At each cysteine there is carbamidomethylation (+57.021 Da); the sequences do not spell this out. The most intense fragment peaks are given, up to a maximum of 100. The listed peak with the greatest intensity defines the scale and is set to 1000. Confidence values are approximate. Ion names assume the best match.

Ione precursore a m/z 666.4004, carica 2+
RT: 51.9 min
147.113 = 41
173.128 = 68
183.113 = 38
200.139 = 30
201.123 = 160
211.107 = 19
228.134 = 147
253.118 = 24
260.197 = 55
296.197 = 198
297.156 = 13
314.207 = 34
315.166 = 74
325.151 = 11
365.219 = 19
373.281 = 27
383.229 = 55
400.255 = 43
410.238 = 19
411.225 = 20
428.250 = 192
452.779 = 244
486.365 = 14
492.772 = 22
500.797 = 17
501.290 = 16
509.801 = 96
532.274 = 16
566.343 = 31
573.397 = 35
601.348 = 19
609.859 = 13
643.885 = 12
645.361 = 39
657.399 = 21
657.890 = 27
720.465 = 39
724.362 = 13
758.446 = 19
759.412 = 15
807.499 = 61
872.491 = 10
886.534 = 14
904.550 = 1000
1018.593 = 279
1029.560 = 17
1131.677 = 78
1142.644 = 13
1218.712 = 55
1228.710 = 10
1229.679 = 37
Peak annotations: 147.11 (y1), 260.20 (y2), 373.28 (y3), 486.37 (y4), 573.40 (y5), 720.47 (y6), 807.50 (y7), 904.55 (y8), 452.78 (y8 2+), 1018.59 (y9), 509.80 (y9 2+), 1131.68 (y10), 566.34 (y10 2+), 1218.71 (y11), 609.86 (y11 2+), 201.12 (b2), 314.21 (b3), 428.25 (b4), 886.53 (y8-H2O), 500.80 (y9-H2O 2+), 501.29 (y9-NH3 2+), 601.35 (y11-NH3 2+), 183.11 (b2-H2O), 296.20 (b3-H2O), 410.24 (b4-H2O), 411.23 (b4-NH3), 173.13 (a2), 400.26 (a4), 657.40 (precursor-H2O 2+), 657.89 (precursor-NH3 2+), 200.14 (int. LN-CO), 228.13 (int. LN), 297.16 (int. SLN-H2O), 315.17 (int. SLN), 532.27 (int. PSFSL), 645.36 (int. PSFSLI)
Candidate peptides:
1. LSLNPSFSLIIK	99%
Mods: none
Monoisotopic mass: 1330.7860 Da
Mass error: +0.2 ppm

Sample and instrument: The technique used to fragment the peptides was HCD. Source: synthetic peptides.